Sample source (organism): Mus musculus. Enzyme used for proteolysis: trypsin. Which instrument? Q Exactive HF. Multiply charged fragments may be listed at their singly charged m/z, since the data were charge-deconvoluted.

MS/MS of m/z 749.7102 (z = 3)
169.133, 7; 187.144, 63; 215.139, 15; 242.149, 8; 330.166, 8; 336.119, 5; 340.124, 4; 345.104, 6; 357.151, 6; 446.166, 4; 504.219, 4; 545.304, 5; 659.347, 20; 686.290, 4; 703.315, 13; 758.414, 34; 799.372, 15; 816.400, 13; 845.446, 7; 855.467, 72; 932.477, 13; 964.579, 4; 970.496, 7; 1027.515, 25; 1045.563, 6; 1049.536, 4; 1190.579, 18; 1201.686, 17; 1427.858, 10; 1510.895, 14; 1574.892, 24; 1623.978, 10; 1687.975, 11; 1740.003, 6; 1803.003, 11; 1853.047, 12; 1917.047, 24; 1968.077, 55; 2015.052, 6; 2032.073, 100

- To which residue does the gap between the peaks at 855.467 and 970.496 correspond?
  Gap 115.029: aspartate (D), residue mass 115.027.

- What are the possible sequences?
  NNQFQALLQYGDPVNAQQAK (confident)

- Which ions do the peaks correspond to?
  855.467: y8
758.414: y7
1027.515: y10
659.347: y6
1190.579: y11
799.372: b7-NH3
703.315: b6
816.400: b7
970.496: y9
357.151: b3
545.304: y5
336.119: int YGD
504.219: b4
686.290: b6-NH3
340.124: b3-NH3

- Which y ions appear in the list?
  y5, y6, y7, y8, y9, y10 and y11.

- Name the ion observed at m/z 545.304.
  The ion y5 accounts for m/z 545.304: the last 5 residues (AQQAK), charge 1+.

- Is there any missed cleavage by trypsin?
  It has none.